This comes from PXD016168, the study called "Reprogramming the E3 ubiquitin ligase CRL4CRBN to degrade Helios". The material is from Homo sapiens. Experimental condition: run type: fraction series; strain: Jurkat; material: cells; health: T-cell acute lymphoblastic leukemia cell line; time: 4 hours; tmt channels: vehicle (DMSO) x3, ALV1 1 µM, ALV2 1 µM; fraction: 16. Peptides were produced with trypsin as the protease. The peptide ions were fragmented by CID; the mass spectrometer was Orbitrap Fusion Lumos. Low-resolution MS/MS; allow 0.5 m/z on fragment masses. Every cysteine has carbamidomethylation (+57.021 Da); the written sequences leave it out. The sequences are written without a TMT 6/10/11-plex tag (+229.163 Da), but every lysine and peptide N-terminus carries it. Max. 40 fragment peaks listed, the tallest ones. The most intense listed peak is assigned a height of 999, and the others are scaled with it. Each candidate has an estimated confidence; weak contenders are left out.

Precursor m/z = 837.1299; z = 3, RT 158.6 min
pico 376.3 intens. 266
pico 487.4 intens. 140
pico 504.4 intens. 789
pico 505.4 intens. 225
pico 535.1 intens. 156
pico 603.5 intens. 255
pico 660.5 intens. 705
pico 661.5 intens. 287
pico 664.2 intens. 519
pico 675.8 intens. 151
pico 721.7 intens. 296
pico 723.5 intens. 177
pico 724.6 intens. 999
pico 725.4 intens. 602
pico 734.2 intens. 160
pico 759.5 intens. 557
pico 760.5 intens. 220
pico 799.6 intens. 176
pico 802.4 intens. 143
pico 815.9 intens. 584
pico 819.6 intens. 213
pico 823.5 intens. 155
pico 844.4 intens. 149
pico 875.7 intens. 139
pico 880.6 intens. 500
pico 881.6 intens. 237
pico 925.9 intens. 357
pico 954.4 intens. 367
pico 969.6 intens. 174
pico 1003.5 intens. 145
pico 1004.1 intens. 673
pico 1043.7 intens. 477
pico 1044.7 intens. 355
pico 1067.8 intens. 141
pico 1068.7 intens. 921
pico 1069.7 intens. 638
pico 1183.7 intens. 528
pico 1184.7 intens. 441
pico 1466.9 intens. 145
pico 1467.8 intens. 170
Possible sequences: {"LNNSTPLVDPSVYGYGVQK": 0.99}
PTMs: only the fixed ones | Elemental formula: C108[13C]8H183N25[15N]2O34 | Monoisotopic mass: 2508.3630 Da | Mass error: +1.9 ppm | Matched intensity: 76% | Bond coverage: 11 of 18 | Species: Homo sapiens | Neutral mass: 2508.368 Da | Residues the ladder does not order: L1-T5, P6-L7, P10-V12
Peak annotations: y1 (376.3); y2 (504.4); y3 (603.5); y4 (660.5); y5 (823.5); y6 (880.6); y7 (1043.7); y10++ (664.2); y11++ (721.7); b5 (759.5); b7 (969.6); b8 (1068.7); b8++ (535.1); b9 (1183.7); b12 (1466.9); b12++ (734.2); b13++ (815.9); b14++ (844.4); b15++ (925.9); b16++ (954.4); b17++ (1003.5); b18++ (1067.8); y2-NH3 (487.4); y2 13C (505.4); y4 13C (661.5); b5 13C (760.5); y6 13C (881.6); y7 13C (1044.7); b8 13C (1069.7); b9 13C (1184.7)